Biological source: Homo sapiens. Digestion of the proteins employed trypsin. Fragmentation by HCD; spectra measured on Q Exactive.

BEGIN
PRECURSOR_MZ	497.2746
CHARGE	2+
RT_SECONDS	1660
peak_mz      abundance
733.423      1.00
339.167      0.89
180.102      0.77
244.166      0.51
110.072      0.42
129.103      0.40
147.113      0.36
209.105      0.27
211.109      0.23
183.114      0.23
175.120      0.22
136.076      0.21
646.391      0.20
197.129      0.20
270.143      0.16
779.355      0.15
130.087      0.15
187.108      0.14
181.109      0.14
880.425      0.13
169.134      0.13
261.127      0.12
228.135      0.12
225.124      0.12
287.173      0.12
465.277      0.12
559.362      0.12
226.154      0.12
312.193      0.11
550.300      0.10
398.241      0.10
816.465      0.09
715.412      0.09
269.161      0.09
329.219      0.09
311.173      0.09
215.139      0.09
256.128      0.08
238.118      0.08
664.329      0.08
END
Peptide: LM(+15.99)SSSVVVR
Probability correct: 99%
Calculated monoisotopic mass: 992.5325 Da
Precursor mass error: +2.2 ppm
Share of listed intensity explained: 24%
Backbone bonds with an ion: 4 of 8
Protein match: Bridge-like lipid transfer protein family member 3B (BLTP3B, A0JNW5)
Position in protein: 453-461
Observed mass: 992.535 Da
Residues whose order the peaks leave open: L1-M2, S5-V8
What each peak is:
y1: 175.120
b2-CH4SO: 197.129
b2: 261.127
parent-CH4SO²⁺: 465.277
y5: 559.362
y6: 646.391
y7-H2O: 715.412
y7: 733.423
y8-CH4SO: 816.465